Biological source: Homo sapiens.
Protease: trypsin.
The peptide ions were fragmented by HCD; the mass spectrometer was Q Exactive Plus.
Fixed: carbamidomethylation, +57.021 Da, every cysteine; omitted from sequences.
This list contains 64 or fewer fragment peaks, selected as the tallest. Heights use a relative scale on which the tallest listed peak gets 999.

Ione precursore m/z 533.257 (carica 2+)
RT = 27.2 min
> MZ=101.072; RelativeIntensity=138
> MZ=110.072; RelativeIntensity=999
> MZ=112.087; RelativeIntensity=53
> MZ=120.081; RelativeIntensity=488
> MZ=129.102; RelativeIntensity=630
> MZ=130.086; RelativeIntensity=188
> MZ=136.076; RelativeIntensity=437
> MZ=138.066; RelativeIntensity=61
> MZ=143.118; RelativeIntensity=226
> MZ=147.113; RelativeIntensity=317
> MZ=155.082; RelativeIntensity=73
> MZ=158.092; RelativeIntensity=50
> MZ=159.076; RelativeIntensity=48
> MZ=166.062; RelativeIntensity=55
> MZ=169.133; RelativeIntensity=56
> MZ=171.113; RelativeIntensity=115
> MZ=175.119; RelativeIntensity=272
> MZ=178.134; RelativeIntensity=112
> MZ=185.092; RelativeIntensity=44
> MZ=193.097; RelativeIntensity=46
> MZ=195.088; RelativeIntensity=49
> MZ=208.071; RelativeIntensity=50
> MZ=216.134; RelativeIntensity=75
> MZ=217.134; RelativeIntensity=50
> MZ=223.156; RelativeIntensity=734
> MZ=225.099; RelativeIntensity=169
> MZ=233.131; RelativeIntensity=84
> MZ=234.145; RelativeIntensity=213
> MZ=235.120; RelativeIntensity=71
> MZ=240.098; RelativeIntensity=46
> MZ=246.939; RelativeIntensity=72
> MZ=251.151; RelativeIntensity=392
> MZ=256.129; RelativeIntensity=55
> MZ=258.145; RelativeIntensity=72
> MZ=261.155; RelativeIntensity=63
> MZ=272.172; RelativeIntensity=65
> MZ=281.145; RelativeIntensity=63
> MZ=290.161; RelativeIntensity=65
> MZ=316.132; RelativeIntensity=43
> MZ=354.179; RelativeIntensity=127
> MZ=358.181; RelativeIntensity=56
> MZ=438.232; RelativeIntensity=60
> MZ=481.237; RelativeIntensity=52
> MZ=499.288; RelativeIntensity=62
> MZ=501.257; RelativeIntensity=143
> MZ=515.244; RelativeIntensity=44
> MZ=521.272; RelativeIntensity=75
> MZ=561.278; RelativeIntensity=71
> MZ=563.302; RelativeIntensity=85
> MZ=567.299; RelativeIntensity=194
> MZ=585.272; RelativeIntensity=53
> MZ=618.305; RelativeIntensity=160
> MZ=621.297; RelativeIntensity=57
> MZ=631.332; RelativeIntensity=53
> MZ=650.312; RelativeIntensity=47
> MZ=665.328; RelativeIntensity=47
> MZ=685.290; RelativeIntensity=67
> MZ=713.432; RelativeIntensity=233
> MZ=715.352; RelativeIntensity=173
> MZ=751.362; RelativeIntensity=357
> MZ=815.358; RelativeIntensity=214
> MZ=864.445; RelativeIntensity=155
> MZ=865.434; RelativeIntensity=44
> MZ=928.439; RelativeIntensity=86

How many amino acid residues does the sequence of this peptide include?
Peptide length = 9 residues.

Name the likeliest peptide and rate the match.
HITEM(+15.99)GFSK
Reliability: very high

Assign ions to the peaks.
110.07 (imm H), 120.08 (imm F), 129.10 (y1-H2O+), 130.09 (y1-NH3+), 147.11 (y1+), 216.13 (y2-H2O+), 223.16 (a2+), 234.15 (y2+), 251.15 (b2+), 438.23 (y4+), 481.24 (b4+), 501.26 (precursor-CH4SO++), 521.27 (y5-CH4SO+), 585.27 (y5+), 621.30 (b6-CH4SO+), 650.31 (y6-CH4SO+), 685.29 (b6+), 751.36 (y7-CH4SO+), 815.36 (y7+), 864.45 (y8-CH4SO+), 928.44 (y8+)

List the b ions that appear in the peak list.
b2, b4 and b6.

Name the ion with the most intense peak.
Identity of m/z 110.072: imm H - the immonium ion of histidine.